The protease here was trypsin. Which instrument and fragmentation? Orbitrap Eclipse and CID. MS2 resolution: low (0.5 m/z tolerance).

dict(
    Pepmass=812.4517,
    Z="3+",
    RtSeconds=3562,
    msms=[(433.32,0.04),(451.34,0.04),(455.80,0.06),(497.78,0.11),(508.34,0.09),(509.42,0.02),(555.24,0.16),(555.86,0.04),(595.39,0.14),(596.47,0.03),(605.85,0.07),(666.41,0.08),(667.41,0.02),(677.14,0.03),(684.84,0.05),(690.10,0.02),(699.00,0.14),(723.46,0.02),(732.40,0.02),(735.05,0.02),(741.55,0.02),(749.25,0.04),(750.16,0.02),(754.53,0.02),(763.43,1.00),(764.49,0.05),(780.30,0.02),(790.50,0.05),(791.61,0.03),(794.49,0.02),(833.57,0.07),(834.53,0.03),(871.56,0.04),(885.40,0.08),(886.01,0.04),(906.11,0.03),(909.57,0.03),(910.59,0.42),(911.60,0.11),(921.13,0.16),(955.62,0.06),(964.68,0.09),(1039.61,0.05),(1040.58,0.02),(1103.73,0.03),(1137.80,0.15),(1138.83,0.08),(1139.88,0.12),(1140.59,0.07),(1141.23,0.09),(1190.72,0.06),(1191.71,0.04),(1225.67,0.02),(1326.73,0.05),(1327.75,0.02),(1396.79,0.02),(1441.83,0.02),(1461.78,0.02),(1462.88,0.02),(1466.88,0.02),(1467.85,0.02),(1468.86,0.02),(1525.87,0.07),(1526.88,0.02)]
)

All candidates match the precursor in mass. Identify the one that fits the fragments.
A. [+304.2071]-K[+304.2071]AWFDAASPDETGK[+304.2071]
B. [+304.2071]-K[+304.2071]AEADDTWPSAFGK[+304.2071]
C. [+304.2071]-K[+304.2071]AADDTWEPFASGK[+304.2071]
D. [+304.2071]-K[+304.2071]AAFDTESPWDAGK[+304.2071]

(C)

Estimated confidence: firm, 99%
Peak labels: 763.43: b8^2, 910.59: y6, 921.13: b11^2, 555.24: b5^2, 699.00: b7^2, 595.39: y3, 497.78: b4^2, 911.60: y6 isotope, 508.34: y2, 964.68: b12^2, 666.41: y4, 885.40: b10^2, 1525.87: b8, 605.85: b6^2, 955.62: b12-H2O^2, 455.80: y6^2, 1039.61: y7, 1326.73: y9, 790.50: b2-H2O, 451.34: y1, 433.32: y1-H2O, 596.47: y3 isotope, 1040.58: y7 isotope, 1225.67: y8, 509.42: y2 isotope, 754.53: b8-H2O^2, 1441.83: y10, 1526.88: b8 isotope, 1327.75: y9 isotope, 1396.79: b7, 667.41: y4 isotope